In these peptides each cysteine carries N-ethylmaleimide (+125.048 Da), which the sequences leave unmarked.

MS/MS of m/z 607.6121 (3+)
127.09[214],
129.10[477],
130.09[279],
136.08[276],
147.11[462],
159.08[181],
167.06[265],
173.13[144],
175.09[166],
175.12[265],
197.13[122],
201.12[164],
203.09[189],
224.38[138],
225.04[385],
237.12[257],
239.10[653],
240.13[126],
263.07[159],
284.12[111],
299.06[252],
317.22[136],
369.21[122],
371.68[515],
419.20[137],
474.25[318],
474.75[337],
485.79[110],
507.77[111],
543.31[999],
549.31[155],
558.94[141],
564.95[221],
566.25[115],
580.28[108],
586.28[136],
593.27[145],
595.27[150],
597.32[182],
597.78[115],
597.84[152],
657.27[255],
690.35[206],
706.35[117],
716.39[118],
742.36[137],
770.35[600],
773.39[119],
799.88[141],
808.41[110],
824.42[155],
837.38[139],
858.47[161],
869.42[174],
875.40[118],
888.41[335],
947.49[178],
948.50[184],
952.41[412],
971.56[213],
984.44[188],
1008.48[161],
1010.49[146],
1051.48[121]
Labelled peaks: 147.11 is y1; 317.22 is y3; 543.31 is y5; 837.38 is y7; 419.20 is y7 2+; 952.41 is y8; 1051.48 is y9; 875.40 is y15 2+; 159.08 is b2; 657.27 is b6; 770.35 is b7; 869.42 is b8; 984.44 is b9; 129.10 is y1-H2O; 130.09 is y1-NH3; 240.13 is b3-H2O; 593.27 is b6-CH4SO; 706.35 is b7-CH4SO; 742.36 is a7; 586.28 is precursor-CH4SO 3+; 284.12 is internal PEG
Proposed sequence: ASVM[Oxidation]HDIVDMM[Dioxidation]PEGIK
Match confidence: 0.85
Could also be: n/a
Mods: oxidation on M4 and dioxidation on M11; Error: -0.5 ppm; Explained intensity: 38%; Source protein: Pre-mRNA-processing-splicing factor 8 (Prp8, A1Z8U0); Observed mass: 1819.814 Da

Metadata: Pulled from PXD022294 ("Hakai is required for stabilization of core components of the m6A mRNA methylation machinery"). Sample species: Drosophila melanogaster. Recorded for this sample: strain: S2R+; material: cells; genotype: control knockdown (lacZ dsRNA). The sample was digested using trypsin. The fragmentation method was HCD, and the measurements were made on Q Exactive Plus.